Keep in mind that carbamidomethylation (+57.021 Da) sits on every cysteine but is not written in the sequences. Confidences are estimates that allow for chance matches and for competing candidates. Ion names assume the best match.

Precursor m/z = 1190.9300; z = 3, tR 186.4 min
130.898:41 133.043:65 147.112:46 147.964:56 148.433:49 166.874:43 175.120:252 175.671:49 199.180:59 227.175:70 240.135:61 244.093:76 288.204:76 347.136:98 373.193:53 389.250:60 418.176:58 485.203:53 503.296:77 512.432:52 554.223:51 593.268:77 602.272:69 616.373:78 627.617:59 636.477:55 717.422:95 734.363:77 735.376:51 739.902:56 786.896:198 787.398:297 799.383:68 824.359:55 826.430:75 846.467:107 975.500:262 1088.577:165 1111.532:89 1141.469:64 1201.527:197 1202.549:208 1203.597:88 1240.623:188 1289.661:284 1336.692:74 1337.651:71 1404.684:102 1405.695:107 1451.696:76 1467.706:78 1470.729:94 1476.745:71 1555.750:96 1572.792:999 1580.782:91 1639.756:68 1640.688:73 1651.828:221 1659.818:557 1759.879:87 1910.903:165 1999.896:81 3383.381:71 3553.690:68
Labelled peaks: y1 +R 175.120, y2 +L 288.204, y3 +T 389.250, y4 +N 503.296, y5 +L 616.373, y6 +T 717.422, y7 +E 846.467, y8 +E 975.500, y9 +L 1088.577, y11 +SN 1289.661, y12 +D 1404.684, y14 +PA 1572.792, y14++ 786.896, y15 +S 1659.818, b2 +LL 227.175, b13 1336.692, b14 +M 1467.706, b14++ 734.363, b15 +I 1580.782, b16 +A 1651.828, b16++ 826.430, y14-NH3 1555.750, a2 199.180, internal-QD 244.093, internal-CVS 347.136, internal-ACVS 418.176, imm(C(cam)) 133.043, y14++ isotope 787.398, y12 isotope 1405.695
Shortlist: {"LLQDSLGGNSHTLMIACVSPADSNLEETLNTLR via the M+1 peak": 0.90}
Share of listed intensity explained: 63%
Bond coverage: 18 of 32
Taxon: Homo sapiens
Precursor neutral mass: 3569.768 Da (M+1 peak)
Order taken from the database: Q3-L13, C17-V18, P20-A21, S23-N24

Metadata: The biological material was derived from Homo sapiens. Sample details: material: cell line. Proteins were proteolysed with trypsin. Dissociation method: HCD.